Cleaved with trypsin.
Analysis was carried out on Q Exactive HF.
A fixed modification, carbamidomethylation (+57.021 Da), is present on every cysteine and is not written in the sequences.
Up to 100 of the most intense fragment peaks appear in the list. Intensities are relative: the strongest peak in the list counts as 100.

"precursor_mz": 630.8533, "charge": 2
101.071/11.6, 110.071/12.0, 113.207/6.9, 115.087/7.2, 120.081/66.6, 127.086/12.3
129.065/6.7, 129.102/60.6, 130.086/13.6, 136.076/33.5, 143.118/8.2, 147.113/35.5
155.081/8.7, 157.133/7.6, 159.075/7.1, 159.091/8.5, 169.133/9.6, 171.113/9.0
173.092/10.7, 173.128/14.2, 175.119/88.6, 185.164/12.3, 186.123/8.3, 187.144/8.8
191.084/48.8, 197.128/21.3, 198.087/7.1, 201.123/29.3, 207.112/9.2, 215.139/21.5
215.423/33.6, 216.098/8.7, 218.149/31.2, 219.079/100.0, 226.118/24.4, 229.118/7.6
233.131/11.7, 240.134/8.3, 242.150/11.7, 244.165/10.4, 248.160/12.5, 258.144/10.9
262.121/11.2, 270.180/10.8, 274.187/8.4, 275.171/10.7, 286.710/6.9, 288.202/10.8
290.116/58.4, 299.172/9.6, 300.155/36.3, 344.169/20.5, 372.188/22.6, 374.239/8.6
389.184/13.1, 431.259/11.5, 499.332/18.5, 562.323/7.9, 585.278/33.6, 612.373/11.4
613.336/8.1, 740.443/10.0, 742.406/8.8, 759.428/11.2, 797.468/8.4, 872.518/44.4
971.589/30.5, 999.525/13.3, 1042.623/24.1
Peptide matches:
#1 M(+15.99)AAVLQSLGVQK (99%)
Formula: C54H97N15O17S
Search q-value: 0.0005
Measured neutral mass: 1259.692 Da
Matched peaks: 101.071 (Q immonium); 129.102 (y(1)-H2O); 130.086 (y(1)-NH3); 147.113 (y(1)); 155.081 (b(2)-CH4SO); 191.084 (a(2)); 219.079 (b(2)); 226.118 (b(3)-CH4SO); 242.150 (int(AAV)); 258.144 (y(2)-NH3); 262.121 (a(3)); 270.180 (int(LGV)); 275.171 (y(2)); 290.116 (b(3)); 374.239 (y(3)); 389.184 (b(4)); 431.259 (y(4)); 742.406 (y(7)-NH3); 759.428 (y(7)); 872.518 (y(8)); 971.589 (y(9)); 1042.623 (y(10))